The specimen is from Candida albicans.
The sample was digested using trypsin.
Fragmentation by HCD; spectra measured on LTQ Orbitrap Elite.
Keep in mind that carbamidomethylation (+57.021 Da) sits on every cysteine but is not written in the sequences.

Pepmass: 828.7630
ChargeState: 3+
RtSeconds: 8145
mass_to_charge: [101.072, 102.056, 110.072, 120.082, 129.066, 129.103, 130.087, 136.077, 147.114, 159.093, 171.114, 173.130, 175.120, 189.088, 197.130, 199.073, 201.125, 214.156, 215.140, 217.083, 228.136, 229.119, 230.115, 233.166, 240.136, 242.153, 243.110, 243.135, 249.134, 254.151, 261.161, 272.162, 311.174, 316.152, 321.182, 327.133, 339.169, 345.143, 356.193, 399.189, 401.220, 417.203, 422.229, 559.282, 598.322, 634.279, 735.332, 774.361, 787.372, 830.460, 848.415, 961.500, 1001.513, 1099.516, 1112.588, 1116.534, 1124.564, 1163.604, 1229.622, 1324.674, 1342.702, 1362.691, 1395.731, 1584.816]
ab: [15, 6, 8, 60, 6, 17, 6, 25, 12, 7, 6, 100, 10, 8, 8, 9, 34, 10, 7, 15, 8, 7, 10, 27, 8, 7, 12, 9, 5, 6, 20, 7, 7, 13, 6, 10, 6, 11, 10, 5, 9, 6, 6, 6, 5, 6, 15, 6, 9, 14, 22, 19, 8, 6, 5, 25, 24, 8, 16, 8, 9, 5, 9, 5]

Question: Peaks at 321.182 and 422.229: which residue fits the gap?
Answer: The gap equals 101.047 and corresponds to threonine (T), which has a residue mass of 101.048.

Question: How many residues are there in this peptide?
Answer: Residues: 22.

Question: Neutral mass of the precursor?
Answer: Computed: 2483.267 Da. Method: (m/z − 1.00728) × 3.

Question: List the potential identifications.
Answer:
1. SIDTQIEINQLIDTLNNHTSSK, 99%

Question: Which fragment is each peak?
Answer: a2 173.13, b2 201.13, y10 1116.53, b10-H2O 1124.56, y17-H2O^2 961.50, y1-H2O 129.10, y11 1229.62, Q immonium 101.07, internal DT 217.08, b3 316.15, internal NQ 243.11, y1 147.11, internal DTQ 345.14, internal QI-CO 214.16, internal INQ 356.19, internal TQ 230.12, internal DTQ-H2O 327.13, y12 1342.70, internal DT-H2O 199.07, internal IE 243.14, b7 787.37, internal TL-H2O 197.13, y12-H2O 1324.67, H immonium 110.07, y9 1001.51, internal IN 228.14, internal TS 189.09, internal ID 229.12, internal TL 215.14, internal QI 242.15, b4 417.20, y4 422.23, y10-NH3 1099.52, y3 321.18, y1-NH3 130.09, E immonium 102.06, y5 559.28, b14 1584.82, b4-H2O 399.19